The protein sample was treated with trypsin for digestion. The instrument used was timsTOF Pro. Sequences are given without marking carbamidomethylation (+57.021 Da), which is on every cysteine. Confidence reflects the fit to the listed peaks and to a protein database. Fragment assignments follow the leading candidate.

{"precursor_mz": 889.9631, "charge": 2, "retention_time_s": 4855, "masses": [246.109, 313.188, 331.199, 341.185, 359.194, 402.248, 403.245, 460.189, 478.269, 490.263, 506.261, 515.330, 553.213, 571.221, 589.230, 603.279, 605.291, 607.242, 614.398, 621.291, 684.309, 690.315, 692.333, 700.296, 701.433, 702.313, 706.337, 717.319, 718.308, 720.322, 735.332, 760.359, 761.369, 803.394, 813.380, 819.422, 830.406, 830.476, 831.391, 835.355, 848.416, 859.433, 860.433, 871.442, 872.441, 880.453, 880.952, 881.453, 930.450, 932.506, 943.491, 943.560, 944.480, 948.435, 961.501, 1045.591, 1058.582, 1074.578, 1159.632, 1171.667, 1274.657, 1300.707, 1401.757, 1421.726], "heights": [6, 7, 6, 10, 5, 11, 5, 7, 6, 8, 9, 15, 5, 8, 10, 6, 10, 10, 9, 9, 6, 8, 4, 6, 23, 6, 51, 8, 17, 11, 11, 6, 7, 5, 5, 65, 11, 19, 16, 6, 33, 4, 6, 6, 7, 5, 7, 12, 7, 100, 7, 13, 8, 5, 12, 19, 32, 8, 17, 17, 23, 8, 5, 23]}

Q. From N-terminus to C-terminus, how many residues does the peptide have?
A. 16 amino acid residues.

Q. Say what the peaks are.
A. 402.248 y3, 246.109 b3, 359.194 b4, 506.261 b5, 621.291 b6, 735.332 b7, 848.416 b8, 961.501 b9, 1074.578 b10, 341.185 b4-H2O, 603.279 b6-H2O, 717.319 b7-H2O, 718.308 b7-NH3, 830.406 b8-H2O, 831.391 b8-NH3, 943.491 b9-H2O, 944.480 b9-NH3, 331.199 a4, 478.269 a5, 881.453 precursor-NH3++

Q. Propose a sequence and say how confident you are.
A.
1. SGTIFDNIIITDSVQR, probability 0.98
Probable co-eluting peptide: GMSTTEIDLESVLQVR, 2+, precursor 889.46. Ions: 515.330 y4, 607.242 b6, 614.398 y5, 701.433 y6, 720.322 b7, 830.476 y7, 835.355 b8, 943.560 y8, 948.435 b9, 1058.582 y9, 1171.667 y10, 1300.707 y11, 1401.757 y12